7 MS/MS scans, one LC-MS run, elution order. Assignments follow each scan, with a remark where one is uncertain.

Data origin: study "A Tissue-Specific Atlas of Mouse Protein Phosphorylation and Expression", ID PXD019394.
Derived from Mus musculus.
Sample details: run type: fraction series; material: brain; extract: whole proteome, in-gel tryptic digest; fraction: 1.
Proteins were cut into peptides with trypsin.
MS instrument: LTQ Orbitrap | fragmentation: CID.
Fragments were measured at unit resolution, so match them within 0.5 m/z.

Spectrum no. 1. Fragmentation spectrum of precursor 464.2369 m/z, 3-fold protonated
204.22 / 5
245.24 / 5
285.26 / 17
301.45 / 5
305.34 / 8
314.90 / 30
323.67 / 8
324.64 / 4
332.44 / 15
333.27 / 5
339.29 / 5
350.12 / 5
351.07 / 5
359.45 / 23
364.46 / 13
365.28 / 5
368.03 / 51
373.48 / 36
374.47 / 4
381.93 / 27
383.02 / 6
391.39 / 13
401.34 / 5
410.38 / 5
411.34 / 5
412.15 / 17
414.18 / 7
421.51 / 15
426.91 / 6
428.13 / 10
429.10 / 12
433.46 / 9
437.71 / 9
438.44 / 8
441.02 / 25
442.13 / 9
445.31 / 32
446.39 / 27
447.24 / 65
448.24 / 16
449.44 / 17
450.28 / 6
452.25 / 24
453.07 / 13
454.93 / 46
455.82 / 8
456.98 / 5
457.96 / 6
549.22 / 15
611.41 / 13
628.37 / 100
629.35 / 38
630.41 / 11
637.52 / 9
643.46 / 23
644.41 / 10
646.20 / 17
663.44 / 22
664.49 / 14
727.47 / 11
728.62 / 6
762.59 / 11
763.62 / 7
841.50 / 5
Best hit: VQHLANVYC(cam)TGK at M+1 - confident
Bonds covered: 6 of 11
From protein: Nesprin-1 (Syne1, Q6ZWR6)
Position in protein: 5588-5599
Observed mass: 1389.689 Da (M+1 peak)
Order not shown by the fragments: Q2-A5, Y8-C9, G11-K12
Annotation:
204.22 / 5 y2
245.24 / 5 unassigned
285.26 / 17 unassigned
301.45 / 5 unassigned
305.34 / 8 y3
314.90 / 30 y5++
323.67 / 8 unassigned
324.64 / 4 unassigned
332.44 / 15 b6++
333.27 / 5 unassigned
339.29 / 5 unassigned
350.12 / 5 unassigned
351.07 / 5 unassigned
359.45 / 23 unassigned
364.46 / 13 y6++
365.28 / 5 unassigned
368.03 / 51 unassigned
373.48 / 36 unassigned
374.47 / 4 unassigned
381.93 / 27 b7++
383.02 / 6 unassigned
391.39 / 13 unassigned
401.34 / 5 unassigned
410.38 / 5 unassigned
411.34 / 5 unassigned
412.15 / 17 unassigned
414.18 / 7 unassigned
421.51 / 15 y7++
426.91 / 6 unassigned
428.13 / 10 unassigned
429.10 / 12 unassigned
433.46 / 9 unassigned
437.71 / 9 unassigned
438.44 / 8 unassigned
441.02 / 25 unassigned
442.13 / 9 unassigned
445.31 / 32 unassigned
446.39 / 27 unassigned
447.24 / 65 unassigned
448.24 / 16 unassigned
449.44 / 17 unassigned
450.28 / 6 unassigned
452.25 / 24 unassigned
453.07 / 13 unassigned
454.93 / 46 unassigned
455.82 / 8 unassigned
456.98 / 5 unassigned
457.96 / 6 unassigned
549.22 / 15 b5
611.41 / 13 y5-NH3
628.37 / 100 y5
629.35 / 38 y5 13C
630.41 / 11 unassigned
637.52 / 9 unassigned
643.46 / 23 unassigned
644.41 / 10 unassigned
646.20 / 17 y11++
663.44 / 22 b6
664.49 / 14 unassigned
727.47 / 11 y6
728.62 / 6 y6 13C
762.59 / 11 b7
763.62 / 7 b7 13C
841.50 / 5 y7

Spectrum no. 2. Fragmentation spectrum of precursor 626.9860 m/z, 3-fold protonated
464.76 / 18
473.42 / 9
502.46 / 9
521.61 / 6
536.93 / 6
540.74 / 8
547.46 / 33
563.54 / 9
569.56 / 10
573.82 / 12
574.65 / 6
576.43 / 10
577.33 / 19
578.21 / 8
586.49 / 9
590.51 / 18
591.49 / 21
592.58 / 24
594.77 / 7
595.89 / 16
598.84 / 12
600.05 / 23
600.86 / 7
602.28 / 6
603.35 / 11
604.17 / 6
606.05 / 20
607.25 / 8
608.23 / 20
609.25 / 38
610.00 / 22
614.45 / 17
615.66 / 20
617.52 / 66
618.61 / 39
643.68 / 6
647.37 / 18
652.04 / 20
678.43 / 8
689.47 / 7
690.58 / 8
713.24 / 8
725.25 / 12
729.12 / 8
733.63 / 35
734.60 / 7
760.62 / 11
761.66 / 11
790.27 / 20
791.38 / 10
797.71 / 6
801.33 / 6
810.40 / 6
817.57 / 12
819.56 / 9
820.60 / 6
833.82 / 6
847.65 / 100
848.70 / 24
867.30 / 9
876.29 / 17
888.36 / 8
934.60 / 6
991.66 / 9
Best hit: GKDLYLEDQGLAEKD(cam)K - doubtful; alternatively GKDLYLEDQGLAE(cam)KDK - doubtful; alternatively GKDLYLEDQGLAEK(cam)DK - doubtful
The site of the modification is ambiguous.
Observed mass: 1877.936 Da
Annotation (top candidate):
464.76 / 18 unassigned
473.42 / 9 y8++
502.46 / 9 unassigned
521.61 / 6 unassigned
536.93 / 6 unassigned
540.74 / 8 unassigned
547.46 / 33 unassigned
563.54 / 9 unassigned
569.56 / 10 unassigned
573.82 / 12 unassigned
574.65 / 6 unassigned
576.43 / 10 y4
577.33 / 19 b5
578.21 / 8 b5 13C
586.49 / 9 unassigned
590.51 / 18 unassigned
591.49 / 21 unassigned
592.58 / 24 unassigned
594.77 / 7 unassigned
595.89 / 16 unassigned
598.84 / 12 unassigned
600.05 / 23 unassigned
600.86 / 7 unassigned
602.28 / 6 unassigned
603.35 / 11 unassigned
604.17 / 6 unassigned
606.05 / 20 unassigned
607.25 / 8 unassigned
608.23 / 20 unassigned
609.25 / 38 unassigned
610.00 / 22 unassigned
614.45 / 17 unassigned
615.66 / 20 unassigned
617.52 / 66 unassigned
618.61 / 39 unassigned
643.68 / 6 unassigned
647.37 / 18 y5
652.04 / 20 y11++
678.43 / 8 unassigned
689.47 / 7 unassigned
690.58 / 8 b6
713.24 / 8 unassigned
725.25 / 12 unassigned
729.12 / 8 unassigned
733.63 / 35 y12++
734.60 / 7 unassigned
760.62 / 11 y6
761.66 / 11 unassigned
790.27 / 20 y13++
791.38 / 10 unassigned
797.71 / 6 unassigned
801.33 / 6 unassigned
810.40 / 6 unassigned
817.57 / 12 y7
819.56 / 9 b7
820.60 / 6 unassigned
833.82 / 6 unassigned
847.65 / 100 y14++
848.70 / 24 unassigned
867.30 / 9 unassigned
876.29 / 17 unassigned
888.36 / 8 unassigned
934.60 / 6 b8
991.66 / 9 unassigned

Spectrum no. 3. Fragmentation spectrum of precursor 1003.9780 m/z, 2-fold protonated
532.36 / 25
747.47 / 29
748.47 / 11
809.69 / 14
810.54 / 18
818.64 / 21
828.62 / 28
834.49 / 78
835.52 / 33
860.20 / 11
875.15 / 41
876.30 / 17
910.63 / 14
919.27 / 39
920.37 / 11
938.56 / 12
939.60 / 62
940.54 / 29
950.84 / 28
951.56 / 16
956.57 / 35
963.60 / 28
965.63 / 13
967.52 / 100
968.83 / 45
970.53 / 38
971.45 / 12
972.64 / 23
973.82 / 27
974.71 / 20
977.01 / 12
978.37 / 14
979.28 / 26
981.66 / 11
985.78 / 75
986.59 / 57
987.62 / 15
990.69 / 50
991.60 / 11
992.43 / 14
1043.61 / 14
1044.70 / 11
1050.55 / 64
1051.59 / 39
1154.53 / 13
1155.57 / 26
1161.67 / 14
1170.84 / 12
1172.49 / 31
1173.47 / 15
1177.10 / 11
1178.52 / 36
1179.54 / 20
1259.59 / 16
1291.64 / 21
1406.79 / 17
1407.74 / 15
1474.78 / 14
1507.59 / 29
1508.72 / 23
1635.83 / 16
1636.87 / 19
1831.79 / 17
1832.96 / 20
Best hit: DAAIQTDLQSESSQEEVR at M+1 - fairly confident
Bonds covered: 13 of 17
From protein: A-kinase anchor protein 9 (Akap9, Q70FJ1)
Position in protein: 2705-2722
Observed mass: 2005.941 Da (M+1 peak)
Order not shown by the fragments: D1-A2, S13-Q14, E15-V17
Annotation:
532.36 / 25 y4
747.47 / 29 y6
748.47 / 11 y6 13C
809.69 / 14 unassigned
810.54 / 18 b8-H2O
818.64 / 21 y14++
828.62 / 28 b8
834.49 / 78 y7
835.52 / 33 y7 13C
860.20 / 11 unassigned
875.15 / 41 y15++
876.30 / 17 unassigned
910.63 / 14 y16++
919.27 / 39 unassigned
920.37 / 11 unassigned
938.56 / 12 b9-H2O
939.60 / 62 unassigned
940.54 / 29 unassigned
950.84 / 28 unassigned
951.56 / 16 unassigned
956.57 / 35 b9
963.60 / 28 y8
965.63 / 13 unassigned
967.52 / 100 unassigned
968.83 / 45 unassigned
970.53 / 38 unassigned
971.45 / 12 unassigned
972.64 / 23 unassigned
973.82 / 27 unassigned
974.71 / 20 unassigned
977.01 / 12 unassigned
978.37 / 14 unassigned
979.28 / 26 unassigned
981.66 / 11 unassigned
985.78 / 75 unassigned
986.59 / 57 unassigned
987.62 / 15 unassigned
990.69 / 50 unassigned
991.60 / 11 unassigned
992.43 / 14 unassigned
1043.61 / 14 b10
1044.70 / 11 b10 13C
1050.55 / 64 y9
1051.59 / 39 y9 13C
1154.53 / 13 b11-H2O
1155.57 / 26 b11-NH3
1161.67 / 14 y10-NH3
1170.84 / 12 unassigned
1172.49 / 31 b11
1173.47 / 15 b11 13C
1177.10 / 11 unassigned
1178.52 / 36 y10
1179.54 / 20 y10 13C
1259.59 / 16 b12
1291.64 / 21 y11
1406.79 / 17 y12
1407.74 / 15 y12 13C
1474.78 / 14 b14
1507.59 / 29 y13
1508.72 / 23 y13 13C
1635.83 / 16 y14
1636.87 / 19 y14 13C
1831.79 / 17 b17
1832.96 / 20 b17 13C

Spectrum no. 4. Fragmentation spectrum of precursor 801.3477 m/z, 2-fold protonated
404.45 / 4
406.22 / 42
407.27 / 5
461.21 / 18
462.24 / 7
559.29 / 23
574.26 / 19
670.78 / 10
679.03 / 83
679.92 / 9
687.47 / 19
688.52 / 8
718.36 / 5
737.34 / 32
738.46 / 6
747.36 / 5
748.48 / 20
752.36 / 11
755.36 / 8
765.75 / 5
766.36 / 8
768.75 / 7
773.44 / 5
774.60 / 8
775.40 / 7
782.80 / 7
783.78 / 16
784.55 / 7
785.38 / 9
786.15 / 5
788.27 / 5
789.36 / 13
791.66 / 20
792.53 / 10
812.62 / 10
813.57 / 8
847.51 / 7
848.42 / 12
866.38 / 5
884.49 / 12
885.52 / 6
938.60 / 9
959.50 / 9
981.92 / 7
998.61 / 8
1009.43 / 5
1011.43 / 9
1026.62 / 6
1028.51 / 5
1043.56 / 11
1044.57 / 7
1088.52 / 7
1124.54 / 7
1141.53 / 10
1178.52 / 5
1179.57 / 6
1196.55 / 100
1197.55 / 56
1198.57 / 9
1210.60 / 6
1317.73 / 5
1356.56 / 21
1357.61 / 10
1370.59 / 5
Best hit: C(pam)AC(cam)PTNFYLGGDGR - leaning
Observed mass: 1600.681 Da
Annotation:
404.45 / 4 unassigned
406.22 / 42 b3
407.27 / 5 b3 13C
461.21 / 18 y5
462.24 / 7 y5 13C
559.29 / 23 unassigned
574.26 / 19 y6
670.78 / 10 unassigned
679.03 / 83 y12++
679.92 / 9 unassigned
687.47 / 19 unassigned
688.52 / 8 unassigned
718.36 / 5 b6
737.34 / 32 y7
738.46 / 6 y7 13C
747.36 / 5 unassigned
748.48 / 20 unassigned
752.36 / 11 unassigned
755.36 / 8 unassigned
765.75 / 5 unassigned
766.36 / 8 unassigned
768.75 / 7 unassigned
773.44 / 5 unassigned
774.60 / 8 unassigned
775.40 / 7 unassigned
782.80 / 7 unassigned
783.78 / 16 unassigned
784.55 / 7 unassigned
785.38 / 9 unassigned
786.15 / 5 unassigned
788.27 / 5 unassigned
789.36 / 13 unassigned
791.66 / 20 unassigned
792.53 / 10 unassigned
812.62 / 10 unassigned
813.57 / 8 unassigned
847.51 / 7 unassigned
848.42 / 12 unassigned
866.38 / 5 y8-H2O
884.49 / 12 y8
885.52 / 6 y8 13C
938.60 / 9 unassigned
959.50 / 9 unassigned
981.92 / 7 unassigned
998.61 / 8 y9
1009.43 / 5 unassigned
1011.43 / 9 b8-NH3
1026.62 / 6 unassigned
1028.51 / 5 b8
1043.56 / 11 unassigned
1044.57 / 7 unassigned
1088.52 / 7 unassigned
1124.54 / 7 b9-NH3
1141.53 / 10 b9
1178.52 / 5 y11-H2O
1179.57 / 6 y11-NH3
1196.55 / 100 y11
1197.55 / 56 y11 13C
1198.57 / 9 unassigned
1210.60 / 6 unassigned
1317.73 / 5 unassigned
1356.56 / 21 y12
1357.61 / 10 y12 13C
1370.59 / 5 b12

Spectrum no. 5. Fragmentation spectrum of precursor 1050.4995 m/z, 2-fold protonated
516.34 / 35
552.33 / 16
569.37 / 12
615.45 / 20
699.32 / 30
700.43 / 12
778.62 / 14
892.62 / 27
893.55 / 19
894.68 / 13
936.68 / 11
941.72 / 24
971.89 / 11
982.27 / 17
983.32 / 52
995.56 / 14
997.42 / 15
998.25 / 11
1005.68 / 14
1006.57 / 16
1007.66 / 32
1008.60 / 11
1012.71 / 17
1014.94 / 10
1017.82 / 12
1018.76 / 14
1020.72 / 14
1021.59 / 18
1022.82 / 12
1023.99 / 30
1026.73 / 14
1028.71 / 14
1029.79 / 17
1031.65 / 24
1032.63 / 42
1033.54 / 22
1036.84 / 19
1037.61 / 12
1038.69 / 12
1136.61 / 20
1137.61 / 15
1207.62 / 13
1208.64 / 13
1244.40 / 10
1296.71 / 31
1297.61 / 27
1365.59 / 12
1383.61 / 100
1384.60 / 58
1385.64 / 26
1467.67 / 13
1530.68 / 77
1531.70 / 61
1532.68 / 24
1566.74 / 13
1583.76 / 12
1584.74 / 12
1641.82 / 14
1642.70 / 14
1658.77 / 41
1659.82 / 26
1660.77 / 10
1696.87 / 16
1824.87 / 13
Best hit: VGANVQFSC(cam)EDNYVLQGAK at M+1 - confident
Bonds covered: 13 of 18
From protein: CUB and sushi domain-containing protein 1 (Csmd1, Q923L3)
Position in protein: 367-385
Observed mass: 2098.984 Da (M+1 peak)
Order not shown by the fragments: V1-A3, N4-V5, G17-K19
Annotation:
516.34 / 35 y5
552.33 / 16 b6-NH3
569.37 / 12 b6
615.45 / 20 y6
699.32 / 30 b7-NH3
700.43 / 12 b7-NH3 13C
778.62 / 14 y7
892.62 / 27 y8
893.55 / 19 y8 13C
894.68 / 13 unassigned
936.68 / 11 y16++
941.72 / 24 unassigned
971.89 / 11 unassigned
982.27 / 17 unassigned
983.32 / 52 unassigned
995.56 / 14 unassigned
997.42 / 15 unassigned
998.25 / 11 unassigned
1005.68 / 14 unassigned
1006.57 / 16 unassigned
1007.66 / 32 y9
1008.60 / 11 y9 13C
1012.71 / 17 unassigned
1014.94 / 10 unassigned
1017.82 / 12 unassigned
1018.76 / 14 unassigned
1020.72 / 14 unassigned
1021.59 / 18 unassigned
1022.82 / 12 unassigned
1023.99 / 30 unassigned
1026.73 / 14 unassigned
1028.71 / 14 unassigned
1029.79 / 17 unassigned
1031.65 / 24 unassigned
1032.63 / 42 unassigned
1033.54 / 22 unassigned
1036.84 / 19 unassigned
1037.61 / 12 unassigned
1038.69 / 12 unassigned
1136.61 / 20 y10
1137.61 / 15 y10 13C
1207.62 / 13 b11
1208.64 / 13 b11 13C
1244.40 / 10 unassigned
1296.71 / 31 y11
1297.61 / 27 y11 13C
1365.59 / 12 y12-H2O
1383.61 / 100 y12
1384.60 / 58 y12 13C
1385.64 / 26 unassigned
1467.67 / 13 b13-NH3
1530.68 / 77 y13
1531.70 / 61 y13 13C
1532.68 / 24 unassigned
1566.74 / 13 b14-NH3
1583.76 / 12 b14
1584.74 / 12 b14 13C
1641.82 / 14 y14-NH3
1642.70 / 14 y14-NH3 13C
1658.77 / 41 y14
1659.82 / 26 y14 13C
1660.77 / 10 unassigned
1696.87 / 16 b15
1824.87 / 13 b16

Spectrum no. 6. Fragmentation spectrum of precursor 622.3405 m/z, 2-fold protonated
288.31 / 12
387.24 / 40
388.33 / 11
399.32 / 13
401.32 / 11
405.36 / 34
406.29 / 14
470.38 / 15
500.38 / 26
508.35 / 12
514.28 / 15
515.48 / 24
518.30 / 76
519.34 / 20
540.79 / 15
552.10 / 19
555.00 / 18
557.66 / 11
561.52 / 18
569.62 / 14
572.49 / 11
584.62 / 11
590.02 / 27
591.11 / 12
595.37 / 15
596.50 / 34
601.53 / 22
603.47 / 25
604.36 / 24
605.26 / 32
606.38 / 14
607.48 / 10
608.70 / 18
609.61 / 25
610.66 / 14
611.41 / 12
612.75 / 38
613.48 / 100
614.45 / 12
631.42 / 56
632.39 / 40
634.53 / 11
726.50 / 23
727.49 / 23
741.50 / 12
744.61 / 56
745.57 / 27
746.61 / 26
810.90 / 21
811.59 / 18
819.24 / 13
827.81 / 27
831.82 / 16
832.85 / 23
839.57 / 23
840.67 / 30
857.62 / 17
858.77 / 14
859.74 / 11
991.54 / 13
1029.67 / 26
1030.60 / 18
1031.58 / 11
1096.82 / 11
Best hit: VDD(cam)LLIIEEK - leaning
Observed mass: 1242.666 Da
Annotation:
288.31 / 12 unassigned
387.24 / 40 b3
388.33 / 11 b3 13C
399.32 / 13 unassigned
401.32 / 11 unassigned
405.36 / 34 y3
406.29 / 14 unassigned
470.38 / 15 unassigned
500.38 / 26 b4 or y4-H2O
508.35 / 12 unassigned
514.28 / 15 unassigned
515.48 / 24 y8++
518.30 / 76 y4
519.34 / 20 y4 13C
540.79 / 15 unassigned
552.10 / 19 unassigned
555.00 / 18 unassigned
557.66 / 11 unassigned
561.52 / 18 unassigned
569.62 / 14 unassigned
572.49 / 11 unassigned
584.62 / 11 unassigned
590.02 / 27 unassigned
591.11 / 12 unassigned
595.37 / 15 b5-H2O
596.50 / 34 unassigned
601.53 / 22 unassigned
603.47 / 25 unassigned
604.36 / 24 unassigned
605.26 / 32 unassigned
606.38 / 14 unassigned
607.48 / 10 unassigned
608.70 / 18 unassigned
609.61 / 25 unassigned
610.66 / 14 unassigned
611.41 / 12 unassigned
612.75 / 38 unassigned
613.48 / 100 unassigned
614.45 / 12 unassigned
631.42 / 56 y5
632.39 / 40 unassigned
634.53 / 11 unassigned
726.50 / 23 b6
727.49 / 23 y6-NH3
741.50 / 12 unassigned
744.61 / 56 y6
745.57 / 27 y6 13C
746.61 / 26 unassigned
810.90 / 21 unassigned
811.59 / 18 a7
819.24 / 13 unassigned
827.81 / 27 unassigned
831.82 / 16 unassigned
832.85 / 23 unassigned
839.57 / 23 b7
840.67 / 30 unassigned
857.62 / 17 y7
858.77 / 14 unassigned
859.74 / 11 unassigned
991.54 / 13 unassigned
1029.67 / 26 y8
1030.60 / 18 y8 13C
1031.58 / 11 unassigned
1096.82 / 11 unassigned

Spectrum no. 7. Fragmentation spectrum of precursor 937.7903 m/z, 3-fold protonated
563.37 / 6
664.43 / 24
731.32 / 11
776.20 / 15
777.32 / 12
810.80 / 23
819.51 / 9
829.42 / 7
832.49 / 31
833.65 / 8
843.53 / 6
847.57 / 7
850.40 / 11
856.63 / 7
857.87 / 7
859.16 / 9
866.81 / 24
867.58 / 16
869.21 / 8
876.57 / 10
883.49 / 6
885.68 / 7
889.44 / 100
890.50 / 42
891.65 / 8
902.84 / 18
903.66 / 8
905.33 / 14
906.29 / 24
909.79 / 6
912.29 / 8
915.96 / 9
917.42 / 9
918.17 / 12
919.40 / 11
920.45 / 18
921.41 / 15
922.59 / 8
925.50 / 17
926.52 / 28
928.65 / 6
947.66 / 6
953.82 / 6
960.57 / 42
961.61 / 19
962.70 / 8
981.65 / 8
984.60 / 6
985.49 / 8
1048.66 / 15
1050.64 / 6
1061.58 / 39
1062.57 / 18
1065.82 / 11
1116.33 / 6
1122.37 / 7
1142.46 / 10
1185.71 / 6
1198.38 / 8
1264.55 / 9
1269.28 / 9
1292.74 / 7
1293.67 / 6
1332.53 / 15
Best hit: (cam)-LSSFATSVAEDQSVASLTAPQTEETGK - doubtful
Observed mass: 2810.349 Da
Annotation:
563.37 / 6 unassigned
664.43 / 24 y6 or b6
731.32 / 11 unassigned
776.20 / 15 b15++
777.32 / 12 unassigned
810.80 / 23 unassigned
819.51 / 9 b16++
829.42 / 7 unassigned
832.49 / 31 b8-H2O
833.65 / 8 b8-H2O 13C
843.53 / 6 unassigned
847.57 / 7 unassigned
850.40 / 11 b8
856.63 / 7 unassigned
857.87 / 7 unassigned
859.16 / 9 unassigned
866.81 / 24 unassigned
867.58 / 16 unassigned
869.21 / 8 unassigned
876.57 / 10 unassigned
883.49 / 6 unassigned
885.68 / 7 unassigned
889.44 / 100 y8
890.50 / 42 y8 13C
891.65 / 8 unassigned
902.84 / 18 unassigned
903.66 / 8 unassigned
905.33 / 14 unassigned
906.29 / 24 unassigned
909.79 / 6 unassigned
912.29 / 8 unassigned
915.96 / 9 unassigned
917.42 / 9 unassigned
918.17 / 12 unassigned
919.40 / 11 unassigned
920.45 / 18 unassigned
921.41 / 15 unassigned
922.59 / 8 unassigned
925.50 / 17 unassigned
926.52 / 28 b18++
928.65 / 6 unassigned
947.66 / 6 unassigned
953.82 / 6 unassigned
960.57 / 42 y9
961.61 / 19 y9 13C
962.70 / 8 unassigned
981.65 / 8 y19++
984.60 / 6 unassigned
985.49 / 8 unassigned
1048.66 / 15 unassigned
1050.64 / 6 b10
1061.58 / 39 y10
1062.57 / 18 y10 13C
1065.82 / 11 b21-H2O++ or y21-H2O++
1116.33 / 6 unassigned
1122.37 / 7 unassigned
1142.46 / 10 unassigned
1185.71 / 6 unassigned
1198.38 / 8 unassigned
1264.55 / 9 unassigned
1269.28 / 9 unassigned
1292.74 / 7 unassigned
1293.67 / 6 b12
1332.53 / 15 unassigned